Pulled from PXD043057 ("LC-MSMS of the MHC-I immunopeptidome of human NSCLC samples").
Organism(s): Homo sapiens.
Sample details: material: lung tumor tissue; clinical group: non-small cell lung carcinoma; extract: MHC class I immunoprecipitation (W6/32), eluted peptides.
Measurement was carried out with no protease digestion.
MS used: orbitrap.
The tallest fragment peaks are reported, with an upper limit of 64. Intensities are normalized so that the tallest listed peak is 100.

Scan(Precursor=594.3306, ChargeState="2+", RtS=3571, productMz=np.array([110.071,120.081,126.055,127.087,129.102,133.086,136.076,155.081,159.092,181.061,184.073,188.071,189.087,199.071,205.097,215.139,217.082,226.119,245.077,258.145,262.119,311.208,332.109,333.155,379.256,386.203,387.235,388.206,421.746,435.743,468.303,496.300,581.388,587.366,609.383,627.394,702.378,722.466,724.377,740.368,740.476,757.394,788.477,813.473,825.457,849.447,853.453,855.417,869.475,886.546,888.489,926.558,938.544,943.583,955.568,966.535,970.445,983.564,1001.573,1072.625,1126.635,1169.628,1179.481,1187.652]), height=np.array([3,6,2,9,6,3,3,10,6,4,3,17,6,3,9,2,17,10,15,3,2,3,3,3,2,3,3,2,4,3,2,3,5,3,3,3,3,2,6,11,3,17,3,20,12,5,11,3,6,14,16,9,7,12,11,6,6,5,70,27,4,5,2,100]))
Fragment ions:
205.097  y1 +W
587.366  y4 +RLI
943.583  y7 +ISR
1072.625  y8 +E
245.077  b2 +DE
757.394  b6
435.743  b7(2+) +L
983.564  b8 +I
813.473  y6-NH3
926.558  y7-NH3
740.368  b6-NH3
853.453  b7-NH3
966.535  b8-NH3
217.082  a2
955.568  a8
1187.652  precursor
159.092  imm. W
Peptide candidates: {"DEISRRLIW": "99%"}
Molecular formula: C53H86N16O15; Theoretical neutral mass: 1186.6459 Da; Mass error: +0.7 ppm; Bonds covered: 6 of 8; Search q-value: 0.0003; Source protein: Cathepsin K (CTSK, P43235); Position in protein: 42-50